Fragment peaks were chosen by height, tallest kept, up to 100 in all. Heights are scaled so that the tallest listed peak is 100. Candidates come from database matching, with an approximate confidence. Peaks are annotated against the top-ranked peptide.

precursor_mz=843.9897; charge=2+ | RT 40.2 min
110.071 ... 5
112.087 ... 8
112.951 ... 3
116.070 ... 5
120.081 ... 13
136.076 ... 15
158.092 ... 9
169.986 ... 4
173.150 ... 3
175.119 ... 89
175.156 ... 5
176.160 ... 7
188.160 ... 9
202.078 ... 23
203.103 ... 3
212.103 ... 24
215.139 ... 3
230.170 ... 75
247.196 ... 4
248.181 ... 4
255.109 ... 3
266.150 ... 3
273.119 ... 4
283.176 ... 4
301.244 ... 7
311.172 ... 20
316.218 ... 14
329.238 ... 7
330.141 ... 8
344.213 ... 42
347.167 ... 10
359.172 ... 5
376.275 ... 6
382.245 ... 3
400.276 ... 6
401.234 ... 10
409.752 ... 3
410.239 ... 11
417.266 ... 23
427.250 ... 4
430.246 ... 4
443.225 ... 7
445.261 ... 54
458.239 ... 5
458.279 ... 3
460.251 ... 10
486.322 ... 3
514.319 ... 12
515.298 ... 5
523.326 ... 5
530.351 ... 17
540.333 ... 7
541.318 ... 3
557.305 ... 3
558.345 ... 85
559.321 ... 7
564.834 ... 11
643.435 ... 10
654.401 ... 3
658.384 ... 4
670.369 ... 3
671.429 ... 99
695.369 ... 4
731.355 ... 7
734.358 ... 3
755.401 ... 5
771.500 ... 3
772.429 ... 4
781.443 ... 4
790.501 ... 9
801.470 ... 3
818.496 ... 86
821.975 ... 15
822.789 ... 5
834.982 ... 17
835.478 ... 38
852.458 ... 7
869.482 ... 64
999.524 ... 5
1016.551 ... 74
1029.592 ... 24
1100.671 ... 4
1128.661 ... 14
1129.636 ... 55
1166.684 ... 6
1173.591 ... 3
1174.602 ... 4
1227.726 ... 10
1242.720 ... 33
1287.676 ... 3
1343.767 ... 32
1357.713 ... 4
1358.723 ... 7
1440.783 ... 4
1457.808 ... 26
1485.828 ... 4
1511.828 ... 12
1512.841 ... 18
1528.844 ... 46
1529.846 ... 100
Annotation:
y1 +R	175.119
y3 +GD	347.167
y4 +I	460.251
y5 +V	559.321
y6 +V	658.384
y7 +N	772.429
y8 +P	869.482
y9 +F	1016.551
y10 +I	1129.636
y11 +L	1242.720
y12 +T	1343.767
b1 +(tmt)-N	344.213
b2 +T	445.261
b3 +L	558.345
b4 +I	671.429
b5 +F	818.496
b7 +PN	1029.592
b8 +V	1128.661
b9 +V	1227.726
y1-NH3	158.092
y2-NH3	273.119
y3-NH3	330.141
y4-NH3	443.225
y7-NH3	755.401
y8-NH3	852.458
y9-NH3	999.524
b2-H2O	427.250
b3-H2O	540.333
b3-NH3	541.318
b4-NH3	654.401
b5-NH3	801.470
a1	316.218
a2	417.266
a3	530.351
a4	643.435
a5	790.501
a8	1100.671
parent-H2O²⁺	834.982
parent-NH3²⁺	835.478
internal PN	212.103
internal TL	215.139
internal PNV	311.172
internal FPN	359.172
internal PNVV	410.239
internal FPNV	458.239
internal PNVVI	523.326
Imm-R-NH3	112.087
Imm-F	120.081
tag ion	230.170
Top hit: (tmt)-NTLIFPNVVIGDR
Match confidence: confident
Mods: a TMT 6/10/11-plex tag on the N-terminus | Chemical formula: C74[13C]4H128N19[15N]O21 | Monoisotopic mass: 1685.9667 Da | Mass error: -1.1 ppm | Share of listed intensity explained: 72% | Residues the ladder does not order: G11-D12

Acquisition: Source organism: Chryseobacterium sp. P567. Sample details: strain: WX1; material: cells; time: 24 h; medium: doxycycline degradation medium. The proteins were cleaved with trypsin. The instrument was Orbitrap Exploris 480, and the fragmentation method was HCD.